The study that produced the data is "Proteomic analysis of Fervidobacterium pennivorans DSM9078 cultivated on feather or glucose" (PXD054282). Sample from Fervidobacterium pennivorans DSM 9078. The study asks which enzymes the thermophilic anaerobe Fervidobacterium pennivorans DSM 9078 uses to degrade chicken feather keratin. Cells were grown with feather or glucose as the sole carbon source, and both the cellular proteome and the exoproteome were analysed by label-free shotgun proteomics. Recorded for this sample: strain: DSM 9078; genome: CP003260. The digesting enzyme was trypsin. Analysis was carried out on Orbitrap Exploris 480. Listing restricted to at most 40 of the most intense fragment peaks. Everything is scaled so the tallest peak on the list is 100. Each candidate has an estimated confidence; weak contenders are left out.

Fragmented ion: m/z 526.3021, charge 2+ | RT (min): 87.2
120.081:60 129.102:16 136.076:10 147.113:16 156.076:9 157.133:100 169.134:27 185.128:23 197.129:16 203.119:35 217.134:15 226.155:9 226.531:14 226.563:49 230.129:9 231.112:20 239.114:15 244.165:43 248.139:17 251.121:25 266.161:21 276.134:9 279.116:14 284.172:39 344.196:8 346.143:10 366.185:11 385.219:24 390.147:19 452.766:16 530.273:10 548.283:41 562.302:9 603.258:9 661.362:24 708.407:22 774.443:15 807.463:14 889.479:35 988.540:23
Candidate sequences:
1) FPVFAFVPK (prob. 0.99)
Mods: none; Chemical formula: C56H78N10O10; Share of listed intensity explained: 24%; Bond coverage: 5 of 8; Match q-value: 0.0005; Measured neutral mass: 1050.590 Da; Residues whose order the peaks leave open: P2-V3, F4-A5, F6-V7
Matched peaks:
147.113,y1 +K
244.165,y2 +P
708.407,y6
452.766,y8²⁺ +PV
344.196,b3 +FPV
562.302,b5 +FA
129.102,y1-H2O
226.155,y2-H2O
217.134,a2
120.081,immonium F
Probably mixed in: ALQFMVDLIYTHK (3+), giving b2 185.128, y2 284.172, y3 385.219, y4 548.283, y5 661.362, y7 889.479, y8 988.540